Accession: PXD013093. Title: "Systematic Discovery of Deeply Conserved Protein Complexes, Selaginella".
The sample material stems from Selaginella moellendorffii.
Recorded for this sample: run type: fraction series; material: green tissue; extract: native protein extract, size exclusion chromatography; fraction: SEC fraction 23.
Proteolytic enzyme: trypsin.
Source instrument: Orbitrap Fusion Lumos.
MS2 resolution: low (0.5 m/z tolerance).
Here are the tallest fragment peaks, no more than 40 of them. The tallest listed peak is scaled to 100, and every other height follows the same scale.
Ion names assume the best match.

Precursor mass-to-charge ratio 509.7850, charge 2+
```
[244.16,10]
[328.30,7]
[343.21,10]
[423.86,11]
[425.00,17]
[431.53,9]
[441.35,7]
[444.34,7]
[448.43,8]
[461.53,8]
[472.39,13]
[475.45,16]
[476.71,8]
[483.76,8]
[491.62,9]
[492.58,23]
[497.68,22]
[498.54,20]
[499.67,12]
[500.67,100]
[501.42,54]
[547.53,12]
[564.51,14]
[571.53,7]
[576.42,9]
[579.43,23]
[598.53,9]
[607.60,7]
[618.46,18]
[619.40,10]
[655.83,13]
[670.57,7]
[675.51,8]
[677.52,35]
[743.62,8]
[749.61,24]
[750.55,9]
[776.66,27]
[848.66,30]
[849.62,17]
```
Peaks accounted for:
- 448.43: y4
- 547.53: y5
- 618.46: y6
- 749.61: y7
- 848.66: y8
- 425.00: y8++
- 472.39: b5
- 571.53: b6
- 670.57: b7
- 444.34: a5
- 500.67: precursor-H2O++
- 750.55: y7 M+1
- 849.62: y8 M+1
Possible identities: {"VAVMAVVDSK": "confident"}
Chemical formula: C44H79N11O14S
Intensity explained: 40%
Bonds covered: 6 of 9
Order not fixed by the main ion series: V1-A2, D8-K10